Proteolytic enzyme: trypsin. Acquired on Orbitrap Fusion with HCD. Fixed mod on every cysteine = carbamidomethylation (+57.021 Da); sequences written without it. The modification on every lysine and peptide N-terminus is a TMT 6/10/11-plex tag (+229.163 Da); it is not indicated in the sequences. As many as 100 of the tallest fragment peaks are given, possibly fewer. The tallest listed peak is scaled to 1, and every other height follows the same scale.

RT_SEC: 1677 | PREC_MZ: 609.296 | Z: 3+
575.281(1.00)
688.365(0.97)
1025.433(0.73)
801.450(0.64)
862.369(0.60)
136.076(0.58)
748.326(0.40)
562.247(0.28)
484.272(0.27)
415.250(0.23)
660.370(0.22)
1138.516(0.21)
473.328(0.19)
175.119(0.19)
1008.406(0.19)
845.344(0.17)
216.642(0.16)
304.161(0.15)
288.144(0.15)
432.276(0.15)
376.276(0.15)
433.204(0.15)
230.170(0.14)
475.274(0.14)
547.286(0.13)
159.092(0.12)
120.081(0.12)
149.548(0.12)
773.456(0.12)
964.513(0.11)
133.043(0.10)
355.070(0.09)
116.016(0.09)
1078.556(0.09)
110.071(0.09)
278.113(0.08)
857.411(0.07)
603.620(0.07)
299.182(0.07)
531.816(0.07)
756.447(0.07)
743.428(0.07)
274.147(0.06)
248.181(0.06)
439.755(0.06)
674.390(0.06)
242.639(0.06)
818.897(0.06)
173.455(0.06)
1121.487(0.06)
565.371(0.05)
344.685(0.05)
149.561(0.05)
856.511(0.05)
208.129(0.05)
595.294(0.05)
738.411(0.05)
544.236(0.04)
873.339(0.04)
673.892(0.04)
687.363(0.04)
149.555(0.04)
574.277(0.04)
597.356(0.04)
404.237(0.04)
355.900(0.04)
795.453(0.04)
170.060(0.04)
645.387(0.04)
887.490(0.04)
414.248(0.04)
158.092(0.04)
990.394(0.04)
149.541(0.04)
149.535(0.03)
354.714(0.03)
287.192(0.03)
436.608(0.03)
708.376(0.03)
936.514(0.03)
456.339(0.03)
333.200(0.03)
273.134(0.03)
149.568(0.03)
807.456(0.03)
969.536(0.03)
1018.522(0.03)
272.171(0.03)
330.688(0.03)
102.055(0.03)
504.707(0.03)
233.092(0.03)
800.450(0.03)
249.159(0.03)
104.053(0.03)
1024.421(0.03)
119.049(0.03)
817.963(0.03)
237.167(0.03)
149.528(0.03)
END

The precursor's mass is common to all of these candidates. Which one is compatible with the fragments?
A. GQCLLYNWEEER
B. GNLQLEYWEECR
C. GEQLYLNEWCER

It is A, GQCLLYNWEEER.

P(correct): 99%
Fragment matches:
102.055 → E immonium
133.043 → C(cam) immonium
136.076 → Y immonium
158.092 → y1-NH3
159.092 → W immonium
175.119 → y1
230.170 → intact tag
278.113 → YN internal
287.192 → b1
304.161 → y2
415.250 → b2
433.204 → y3
504.707 → y7-NH3++
544.236 → y4-H2O
547.286 → a3
562.247 → y4
575.281 → b3
603.620 → prec-NH3+++
660.370 → a4
688.365 → b4
748.326 → y5
773.456 → a5
801.450 → b5
845.344 → y6-NH3
862.369 → y6
936.514 → a6
964.513 → b6
1008.406 → y7-NH3
1025.433 → y7
1078.556 → b7
1121.487 → y8-NH3
1138.516 → y8